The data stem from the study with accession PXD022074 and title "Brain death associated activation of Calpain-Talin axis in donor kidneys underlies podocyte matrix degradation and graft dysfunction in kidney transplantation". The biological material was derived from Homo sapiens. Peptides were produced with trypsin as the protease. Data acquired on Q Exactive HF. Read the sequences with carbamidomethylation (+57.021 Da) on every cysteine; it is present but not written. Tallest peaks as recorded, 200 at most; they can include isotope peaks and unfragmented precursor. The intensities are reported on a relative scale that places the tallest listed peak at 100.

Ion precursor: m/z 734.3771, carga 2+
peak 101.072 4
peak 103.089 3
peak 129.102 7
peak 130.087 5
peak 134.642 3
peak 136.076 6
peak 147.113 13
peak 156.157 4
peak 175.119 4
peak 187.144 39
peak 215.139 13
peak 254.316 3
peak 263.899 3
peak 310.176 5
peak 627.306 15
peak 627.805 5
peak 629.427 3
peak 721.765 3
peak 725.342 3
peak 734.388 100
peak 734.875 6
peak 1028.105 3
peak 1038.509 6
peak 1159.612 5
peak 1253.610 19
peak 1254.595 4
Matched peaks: 147.113 [y1 +K]; 310.176 [y2 +Y]; 1038.509 [y9]; 1253.610 [y11 +SQ]; 627.306 [y11^2]; 215.139 [b2 +TL]; 129.102 [y1-18]; 130.087 [y1-17]; 187.144 [a2]; 101.072 [imm Q]; 136.076 [imm Y]; 627.805 [y11^2 M+1]
Candidate: TLSQDEGRGTLYK [very likely]
PTMs: none; Mass error: +2.1 ppm; Matched intensity: 48%; Backbone bonds with an ion: 4 of 12; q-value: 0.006; Protein match: Pleckstrin homology domain-containing family A member 5 (PLEKHA5, Q9HAU0); Location: 615-627; Observed mass: 1466.740 Da; Order taken from the database: T1-L2, S3-Q4, D5-L11